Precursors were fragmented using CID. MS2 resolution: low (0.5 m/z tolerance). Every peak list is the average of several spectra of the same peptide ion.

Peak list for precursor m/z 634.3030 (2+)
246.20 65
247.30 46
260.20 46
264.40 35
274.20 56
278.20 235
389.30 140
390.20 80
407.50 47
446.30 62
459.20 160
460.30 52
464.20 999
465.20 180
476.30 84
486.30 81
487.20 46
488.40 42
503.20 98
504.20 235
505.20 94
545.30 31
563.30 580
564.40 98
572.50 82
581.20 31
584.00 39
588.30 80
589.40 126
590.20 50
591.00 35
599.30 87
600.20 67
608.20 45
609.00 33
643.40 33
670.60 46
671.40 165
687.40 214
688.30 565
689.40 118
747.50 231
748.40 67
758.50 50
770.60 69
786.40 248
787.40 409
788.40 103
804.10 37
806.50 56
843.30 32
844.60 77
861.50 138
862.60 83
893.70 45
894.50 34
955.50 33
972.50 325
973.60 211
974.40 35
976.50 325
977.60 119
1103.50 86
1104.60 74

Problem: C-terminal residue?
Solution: Lysine (K)

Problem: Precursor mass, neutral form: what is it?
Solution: Mass (neutral) 1266.591 Da, computed as (m/z − 1.00728) × 2.

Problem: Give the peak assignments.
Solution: y2-H2O 260.20 | b2-H2O 274.20 | y2 278.20 | y3-H2O or b3-H2O 389.30 | y4-H2O 446.30 | y4 464.20 | y4 isotope 465.20 | b4-H2O 503.20 | b4-NH3 504.20 | b4-NH3 isotope 505.20 | y5-H2O 545.30 | y5 563.30 | y5 isotope 564.40 | b6-H2O 687.40 | b6-NH3 688.30 | b6-NH3 isotope 689.40 | y7 747.50 | y7 isotope 748.40 | b7-H2O 786.40 | b7-NH3 787.40 | b7-NH3 isotope 788.40 | y8 or b8 861.50 | b9-H2O 972.50 | b9-H2O isotope 973.60 | y9 976.50 | y9 isotope 977.60 | b10-H2O 1103.50

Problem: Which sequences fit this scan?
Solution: QYDNLAVGEMK
Confidence: confident, 99%

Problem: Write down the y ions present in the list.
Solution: y2, y4, y5, y7 and y9.

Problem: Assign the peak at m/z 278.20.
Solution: The ion y2 accounts for m/z 278.20: the last 2 residues (MK), charge 1+.